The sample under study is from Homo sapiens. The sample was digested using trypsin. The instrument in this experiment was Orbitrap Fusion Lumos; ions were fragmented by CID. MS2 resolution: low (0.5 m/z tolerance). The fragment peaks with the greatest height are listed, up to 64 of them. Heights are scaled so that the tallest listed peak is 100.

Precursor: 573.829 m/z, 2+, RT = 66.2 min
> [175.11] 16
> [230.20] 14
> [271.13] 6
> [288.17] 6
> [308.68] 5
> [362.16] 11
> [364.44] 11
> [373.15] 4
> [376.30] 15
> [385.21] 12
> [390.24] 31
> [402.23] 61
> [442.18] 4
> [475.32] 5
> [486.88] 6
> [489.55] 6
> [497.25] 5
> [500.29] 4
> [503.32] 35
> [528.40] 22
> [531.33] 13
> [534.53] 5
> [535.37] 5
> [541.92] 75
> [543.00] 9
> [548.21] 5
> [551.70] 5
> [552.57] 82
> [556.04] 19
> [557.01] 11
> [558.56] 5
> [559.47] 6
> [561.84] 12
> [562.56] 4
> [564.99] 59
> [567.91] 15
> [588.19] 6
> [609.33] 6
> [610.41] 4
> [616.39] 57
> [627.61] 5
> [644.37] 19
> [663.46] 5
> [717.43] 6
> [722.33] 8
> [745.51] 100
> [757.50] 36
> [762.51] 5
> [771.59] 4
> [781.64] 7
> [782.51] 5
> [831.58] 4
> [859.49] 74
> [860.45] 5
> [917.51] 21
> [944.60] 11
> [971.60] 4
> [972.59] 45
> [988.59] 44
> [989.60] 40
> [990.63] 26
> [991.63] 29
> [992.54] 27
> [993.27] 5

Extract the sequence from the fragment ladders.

The precursor appears at m/z 573.829 with charge 2+; its neutral mass is 1145.643 Da.

The y series is read from the C-terminus and starts from water plus a proton (19.018):
y1 175.11: +156.09 = R
y2 288.17: +113.06 = L/I
y3 402.23: +114.06 = N
y4 531.33: +129.10 = E
y5 644.37: +113.04 = L/I
y6 757.50: +113.13 = L/I
Last y ion to MH+: 389.15 = C(+57.02) with the terminal +229.16

b ions in order from the N-terminus, measured from a proton (1.007):
b1 390.24: +389.23 = C(+57.02) with the terminal +229.16
b2 503.32: +113.08 = L/I
b3 616.39: +113.07 = L/I
b4 745.51: +129.12 = E
b5 859.49: +113.98 = N
b6 972.59: +113.10 = L/I
From the last b ion to the whole peptide (MH+ - H2O): 156.05 = R

The matched sequence, (+229.16)-C(+57.02)LLENIR, has a theoretical mass of 1145.643 Da. Telling L from I takes more than these masses.

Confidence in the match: 0.99
Peak annotations:
175.11  y1
271.13  y2-NH3
288.17  y2
362.16  a1
385.21  y3-NH3
390.24  b1
402.23  y3
475.32  a2
503.32  b2
531.33  y4
564.99  p-H2O^2
616.39  b3
644.37  y5
717.43  a4
745.51  b4
757.50  y6
831.58  a5
859.49  b5
860.45  b5 isotope
944.60  a6
972.59  b6